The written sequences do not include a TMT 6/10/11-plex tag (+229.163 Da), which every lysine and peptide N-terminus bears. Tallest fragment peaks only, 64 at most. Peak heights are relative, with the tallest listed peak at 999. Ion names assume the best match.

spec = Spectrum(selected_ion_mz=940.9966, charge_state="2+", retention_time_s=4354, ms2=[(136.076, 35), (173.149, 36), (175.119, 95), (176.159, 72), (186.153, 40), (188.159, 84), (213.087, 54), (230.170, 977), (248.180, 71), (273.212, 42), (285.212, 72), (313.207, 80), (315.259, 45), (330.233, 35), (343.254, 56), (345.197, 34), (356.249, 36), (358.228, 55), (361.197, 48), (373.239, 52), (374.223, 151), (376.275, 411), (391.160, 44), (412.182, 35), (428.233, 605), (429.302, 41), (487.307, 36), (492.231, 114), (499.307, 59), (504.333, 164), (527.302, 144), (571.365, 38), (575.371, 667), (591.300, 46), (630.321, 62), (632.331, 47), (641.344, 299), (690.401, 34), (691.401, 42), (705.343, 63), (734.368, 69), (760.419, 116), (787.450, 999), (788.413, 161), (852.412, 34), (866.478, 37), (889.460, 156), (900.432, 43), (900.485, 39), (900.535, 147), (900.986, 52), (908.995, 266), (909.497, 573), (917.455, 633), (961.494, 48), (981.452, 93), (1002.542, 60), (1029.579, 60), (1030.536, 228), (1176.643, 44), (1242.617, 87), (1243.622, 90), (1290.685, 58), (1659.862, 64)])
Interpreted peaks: y1 (376.275) | y2 (504.333) | y3 (575.371) | y4 (690.401) | y5 (787.450) | y6 (900.535) | y7 (1029.579) | y8 (1176.643) | y9 (1290.685) | b2 (492.231) | b3 (591.300) | b4 (705.343) | b5 (852.412) | b6 (981.452) | y2-NH3 (487.307) | b2-CH4SO (428.233) | b3-CH4SO (527.302) | b4-CH4SO (641.344) | b5-CH4SO (788.413) | b6-CH4SO (917.455) | b7-CH4SO (1030.536) | b9-CH4SO (1242.617) | precursor-CH4SO^2+ (908.995) | int. NFE (391.160) | int. PDAQ (412.182) | tag ion (230.170) | precursor-CH4SO^2+ iso1 (909.497) | b9-CH4SO iso1 (1243.622)
Peptide call: M[Oxidation]DVNFEIPDAQK 99%
Chemical formula: C77[13C]8H135N17[15N]2O26S | Monoisotopic mass: 1879.9755 Da | Precursor mass error: +1.6 ppm | Bonds covered: 10 of 11 | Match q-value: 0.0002 | Organism: Drosophila melanogaster

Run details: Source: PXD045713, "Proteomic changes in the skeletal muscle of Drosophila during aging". organism=Drosophila melanogaster. Experimental condition: run type: fraction series; strain: w1118; material: thorax (skeletal muscle), male; mixed conditions: age 1 week and 8 weeks; fraction: 10. Proteins were cut into peptides with trypsin. The spectra come from Orbitrap Fusion, and fragmentation was by HCD.